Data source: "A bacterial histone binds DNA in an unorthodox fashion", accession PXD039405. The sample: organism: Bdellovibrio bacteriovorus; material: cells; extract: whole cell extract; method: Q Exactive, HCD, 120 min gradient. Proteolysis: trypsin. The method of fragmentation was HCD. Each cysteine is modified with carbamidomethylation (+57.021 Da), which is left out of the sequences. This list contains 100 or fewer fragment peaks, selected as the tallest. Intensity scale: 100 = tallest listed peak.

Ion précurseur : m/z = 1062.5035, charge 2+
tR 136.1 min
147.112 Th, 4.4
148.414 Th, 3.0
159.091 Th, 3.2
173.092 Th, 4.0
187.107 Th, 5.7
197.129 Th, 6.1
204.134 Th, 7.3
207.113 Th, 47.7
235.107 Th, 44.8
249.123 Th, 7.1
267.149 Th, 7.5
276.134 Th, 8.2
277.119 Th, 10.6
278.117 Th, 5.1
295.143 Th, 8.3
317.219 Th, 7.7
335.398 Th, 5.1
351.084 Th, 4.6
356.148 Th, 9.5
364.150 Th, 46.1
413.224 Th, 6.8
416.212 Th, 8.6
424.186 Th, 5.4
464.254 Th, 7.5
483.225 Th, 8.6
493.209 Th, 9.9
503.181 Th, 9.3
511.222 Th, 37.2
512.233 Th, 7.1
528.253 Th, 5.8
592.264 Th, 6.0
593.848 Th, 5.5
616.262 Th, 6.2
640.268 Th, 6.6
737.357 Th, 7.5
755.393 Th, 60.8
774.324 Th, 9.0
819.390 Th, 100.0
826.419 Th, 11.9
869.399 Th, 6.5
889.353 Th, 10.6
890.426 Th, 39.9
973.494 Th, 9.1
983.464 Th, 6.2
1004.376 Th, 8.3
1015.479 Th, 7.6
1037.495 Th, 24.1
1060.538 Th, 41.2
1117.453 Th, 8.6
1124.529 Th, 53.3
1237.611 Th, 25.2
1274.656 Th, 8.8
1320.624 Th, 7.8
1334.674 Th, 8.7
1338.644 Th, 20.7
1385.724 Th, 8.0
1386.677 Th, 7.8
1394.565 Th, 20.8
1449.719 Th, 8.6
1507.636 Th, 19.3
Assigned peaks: 147.11 y1 +K | 204.13 y2 +G | 317.22 y3 +L | 464.25 y4 +M[Oxidation] | 819.39 y7 +PEE | 890.43 y8 +A | 1037.50 y9 +F | 1124.53 y10 +S | 1237.61 y11 +L | 235.11 b2 +SF | 364.15 b3 +E | 511.22 b4 +F | 187.11 y2-NH3 | 755.39 y7-CH4SO | 973.49 y9-CH4SO | 1274.66 y12-CH4SO | 493.21 b4-H2O | 640.27 b5-H2O | 207.11 a2 | 483.23 a4 | 249.12 int. FE-CO | 267.15 int. FF-CO | 276.13 int. FQ | 277.12 int. FE | 295.14 int. FF | 424.19 int. FEF | 503.18 int. PEEM[Oxidation] | 616.26 int. PEEM[Oxidation]L
Possible peptides:
#1 SFEFFQTLSFAPEEM[Oxidation]LGK (99%)
Modifications: oxidation on M15; Chemical formula: C99H142N20O30S; Calculated mass: 2122.9921 Da; Error: +0.1 ppm; Intensity explained: 67%; Bonds covered: 12 of 17; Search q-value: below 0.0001; Organism: Bdellovibrio bacteriovorus; Stretches of unproven order: S1-F2, F5-T7, P12-E14